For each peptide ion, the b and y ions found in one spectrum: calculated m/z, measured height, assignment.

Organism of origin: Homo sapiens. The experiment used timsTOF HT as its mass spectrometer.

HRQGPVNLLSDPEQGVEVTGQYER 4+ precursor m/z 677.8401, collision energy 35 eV
294.167 <40.1> b(2)
298.145 <37.3> y(4)²⁺
395.209 <45.1> b(7)²⁺
451.751 <48.6> b(8)²⁺
467.225 <31.0> y(3)
508.293 <63.4> b(9)²⁺
595.283 <39.4> y(4)
609.323 <100.0> b(11)²⁺
633.310 <40.8> y(11)²⁺
652.305 <36.6> y(5)
657.849 <54.2> b(12)²⁺
675.369 <30.3> b(6)
722.371 <59.1> b(13)²⁺
753.353 <42.3> y(6)
786.400 <38.0> b(14)²⁺
789.411 <27.5> b(7)
814.911 <55.6> b(15)²⁺
852.421 <51.4> y(7)
902.495 <33.1> b(8)
928.966 <34.5> b(17)²⁺
981.464 <71.8> y(8)
1015.580 <38.0> b(9)
1137.553 <28.9> y(10)
1217.639 <34.5> b(11)

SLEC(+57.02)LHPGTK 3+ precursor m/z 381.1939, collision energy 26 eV
270.150 <58.3> y(5)²⁺
402.235 <49.4> y(4)
539.294 <100.0> y(5)
652.378 <75.9> y(6)
740.340 <53.2> b(6)
812.408 <78.5> y(7)
995.461 <31.6> b(9)

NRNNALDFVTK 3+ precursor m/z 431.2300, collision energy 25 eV
248.160 <55.0> y(2)
271.151 <24.2> b(2)
285.641 <18.1> b(5)²⁺
347.229 <63.1> y(3)
385.194 <50.3> b(3)
494.297 <42.9> y(4)
499.237 <84.6> b(4)
570.274 <100.0> b(5)
609.324 <45.6> y(5)
683.358 <30.9> b(6)
722.408 <42.3> y(6)
798.385 <40.9> b(7)
945.454 <23.5> b(8)

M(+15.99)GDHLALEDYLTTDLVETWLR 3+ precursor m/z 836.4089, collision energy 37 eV
474.282 <71.4> y(3)
575.330 <52.4> y(4)
581.248 <69.0> b(10)²⁺
688.314 <28.6> b(12)²⁺
704.373 <40.5> y(5)
803.441 <39.3> y(6)
852.893 <61.9> b(15)²⁺
916.525 <66.7> y(7)
998.425 <78.6> b(9)
1017.472 <71.4> b(18)²⁺
1031.552 <66.7> y(8)
1132.600 <100.0> y(9)
1161.488 <57.1> b(10)
1233.647 <39.3> y(10)
1274.572 <47.6> b(11)

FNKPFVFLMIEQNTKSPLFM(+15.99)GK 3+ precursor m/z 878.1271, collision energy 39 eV
262.119 <44.4> b(2)
351.170 <65.8> y(3)
390.214 <42.7> b(3)
497.281 <49.6> b(8)²⁺
498.238 <62.4> y(4)
633.829 <49.6> y(11)²⁺
708.375 <31.6> y(6)
733.403 <38.5> b(6)
795.407 <24.8> y(7)
820.413 <79.5> y(14)²⁺
919.487 <57.3> b(15)²⁺
923.502 <39.3> y(8)
950.489 <68.4> y(16)²⁺
963.003 <67.5> b(16)²⁺
1000.023 <50.4> y(17)²⁺
1024.550 <26.5> y(9)
1073.557 <73.5> y(18)²⁺
1122.084 <100.0> y(19)²⁺
1124.596 <35.9> b(9)
1138.593 <44.4> y(10)
1237.680 <31.6> b(10)
1366.723 <33.3> b(11)
1395.694 <44.4> y(12)

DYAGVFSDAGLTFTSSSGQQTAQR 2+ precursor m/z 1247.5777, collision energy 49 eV
279.098 <17.5> b(2)
303.178 <41.8> y(2)
350.135 <19.7> b(3)
374.215 <33.5> y(3)
407.156 <35.2> b(4)
475.262 <15.8> y(4)
506.225 <93.9> b(5)
603.321 <49.6> y(5)
653.293 <73.1> b(6)
731.379 <28.2> y(6)
740.325 <32.1> b(7)
788.401 <49.6> y(7)
855.352 <53.2> b(8)
875.433 <42.7> y(8)
926.389 <52.9> b(9)
962.465 <42.9> y(9)
983.411 <38.5> b(10)
1049.497 <100.0> y(10)
1096.495 <30.2> b(11)
1150.545 <17.2> y(11)
1197.542 <36.0> b(12)
1297.613 <33.5> y(12)
1344.611 <8.0> b(13)
1398.661 <46.3> y(13)
1445.658 <23.5> b(14)
1511.745 <20.8> y(14)
1532.690 <7.2> b(15)
1568.766 <23.5> y(15)
1619.722 <8.3> b(16)
1639.803 <13.3> y(16)

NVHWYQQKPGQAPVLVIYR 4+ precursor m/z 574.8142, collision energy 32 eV
338.182 <85.0> y(2)
351.178 <41.8> b(3)
430.274 <42.5> y(7)²⁺
451.266 <43.1> y(3)
537.257 <48.4> b(4)
550.335 <71.9> y(4)
619.807 <54.9> b(10)²⁺
663.419 <62.7> y(5)
683.836 <28.1> b(11)²⁺
700.320 <26.1> b(5)
719.355 <100.0> b(12)²⁺
762.487 <28.8> y(6)
767.881 <40.5> b(13)²⁺
817.415 <45.8> b(14)²⁺
828.379 <27.4> b(6)
859.540 <29.4> y(7)
956.437 <29.4> b(7)
1084.532 <35.9> b(8)

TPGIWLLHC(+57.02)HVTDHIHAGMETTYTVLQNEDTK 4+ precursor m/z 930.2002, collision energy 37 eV
248.160 <28.6> y(2)
363.187 <24.2> y(3)
424.211 <12.3> y(7)²⁺
473.746 <37.3> y(8)²⁺
492.230 <23.8> y(4)
524.269 <30.2> y(9)²⁺
555.293 <19.8> b(5)
605.801 <25.4> y(10)²⁺
606.273 <51.6> y(5)
608.308 <25.4> b(10)²⁺
656.325 <24.2> y(11)²⁺
657.842 <19.0> b(11)²⁺
668.377 <19.0> b(6)
706.849 <25.0> y(12)²⁺
708.366 <17.5> b(12)²⁺
734.332 <75.0> y(6)
765.880 <25.0> b(13)²⁺
771.370 <20.6> y(13)²⁺
781.461 <14.7> b(7)
834.409 <60.7> b(14)²⁺
847.416 <100.0> y(7)
890.951 <17.9> b(15)²⁺
918.520 <25.4> b(8)
946.484 <16.7> y(8)
959.481 <43.3> b(16)²⁺
969.449 <18.2> y(17)²⁺
994.999 <20.6> b(17)²⁺
1023.510 <28.2> b(18)²⁺
1047.532 <28.6> y(9)
1078.550 <11.1> b(9)
1089.030 <29.8> b(19)²⁺
1152.034 <14.7> y(20)²⁺
1153.552 <19.8> b(20)²⁺
1210.595 <18.2> y(10)
1252.092 <34.5> y(22)²⁺
1254.599 <17.9> b(22)²⁺
1311.643 <10.3> y(11)
1336.131 <9.1> b(23)²⁺
1436.189 <13.1> b(25)²⁺

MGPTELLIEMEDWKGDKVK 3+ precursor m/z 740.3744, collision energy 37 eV
374.276 <31.0> y(3)
387.170 <26.4> b(4)
430.753 <58.4> y(7)²⁺
488.267 <26.4> y(8)²⁺
489.303 <50.8> y(4)
516.212 <41.1> b(5)
546.325 <72.1> y(5)
552.788 <50.2> y(9)²⁺
618.308 <52.3> y(10)²⁺
629.296 <24.4> b(6)
674.420 <44.2> y(6)
682.829 <67.0> y(11)²⁺
739.371 <75.6> y(12)²⁺
742.380 <84.3> b(7)
795.913 <86.3> y(13)²⁺
852.455 <22.8> y(14)²⁺
855.464 <21.8> b(8)
860.499 <31.0> y(7)
916.977 <100.0> y(15)²⁺
967.501 <43.1> y(16)²⁺
975.526 <46.2> y(8)
984.507 <28.4> b(9)
1016.027 <34.5> y(17)²⁺
1037.005 <46.7> b(18)²⁺
1044.538 <36.0> y(18)²⁺
1104.568 <20.3> y(9)
1235.609 <36.0> y(10)
1244.590 <19.8> b(11)
1364.651 <20.3> y(11)
1477.736 <14.7> y(12)

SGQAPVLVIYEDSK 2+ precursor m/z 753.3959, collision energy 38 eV
234.145 <6.4> y(2)
273.119 <61.6> b(3)
344.156 <55.3> b(4)
349.172 <6.8> y(3)
441.209 <19.8> b(5)
478.214 <27.6> y(4)
540.278 <27.2> b(6)
641.278 <60.2> y(5)
653.362 <20.4> b(7)
752.430 <20.2> b(8)
754.362 <89.9> y(6)
853.430 <87.7> y(7)
865.514 <9.3> b(9)
966.514 <32.4> y(8)
1065.583 <5.4> y(9)
1162.635 <100.0> y(10)
1233.672 <15.5> y(11)
1272.647 <6.8> b(12)

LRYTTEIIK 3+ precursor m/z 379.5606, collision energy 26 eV
260.197 <79.2> y(2)
270.192 <82.3> b(2)
433.256 <93.8> b(3)
502.324 <56.2> y(4)
512.295 <100.0> y(8)²⁺
534.303 <32.3> b(4)
603.371 <69.8> y(5)
635.351 <38.5> b(5)
704.419 <71.9> y(6)
764.394 <51.0> b(6)

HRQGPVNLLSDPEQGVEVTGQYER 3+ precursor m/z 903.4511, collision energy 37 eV
395.209 <60.4> b(7)²⁺
422.226 <41.5> b(3)
451.751 <43.4> b(8)²⁺
467.225 <31.1> y(3)
508.293 <65.1> b(9)²⁺
551.809 <91.5> b(10)²⁺
609.323 <65.1> b(11)²⁺
633.310 <88.7> y(11)²⁺
652.305 <50.0> y(5)
657.849 <68.8> b(12)²⁺
675.369 <68.8> b(6)
722.371 <61.3> b(13)²⁺
746.357 <100.0> y(13)²⁺
753.353 <36.8> y(6)
786.400 <100.0> b(14)²⁺
814.911 <50.9> b(15)²⁺
852.421 <46.2> y(7)
864.445 <29.2> b(16)²⁺
903.929 <41.5> y(16)²⁺
928.966 <56.6> b(17)²⁺
978.500 <76.4> b(18)²⁺
981.464 <84.0> y(8)
1017.492 <51.9> y(18)²⁺
1029.024 <39.6> b(19)²⁺
1137.553 <29.2> y(10)
1217.639 <45.3> b(11)
1443.734 <28.3> b(13)
1491.707 <41.5> y(13)
1693.766 <41.5> y(15)

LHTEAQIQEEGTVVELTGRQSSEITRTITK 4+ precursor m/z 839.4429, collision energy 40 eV
248.160 <26.7> y(2)
251.150 <39.2> b(2)
352.198 <19.3> b(3)
397.214 <89.2> b(7)²⁺
461.243 <43.8> b(8)²⁺
481.241 <21.0> b(4)
525.764 <100.0> b(9)²⁺
552.278 <50.0> b(5)
618.796 <59.1> b(11)²⁺
669.320 <44.9> b(12)²⁺
680.336 <44.3> b(6)
710.399 <33.0> y(12)²⁺
718.854 <52.3> b(13)²⁺
719.441 <35.2> y(6)
738.910 <54.5> y(13)²⁺
789.434 <31.8> y(14)²⁺
793.420 <67.0> b(7)
845.976 <50.0> y(15)²⁺
889.452 <62.5> b(16)²⁺
910.497 <30.1> y(16)²⁺
921.479 <22.2> b(8)
960.031 <63.1> y(17)²⁺
961.568 <32.4> y(8)
1009.566 <36.9> y(18)²⁺
1050.521 <41.5> b(9)
1060.089 <37.5> y(19)²⁺
1088.600 <63.1> y(20)²⁺
1153.122 <27.3> y(21)²⁺
1179.564 <27.8> b(10)
1217.643 <75.0> y(22)²⁺
1281.672 <30.1> y(23)²⁺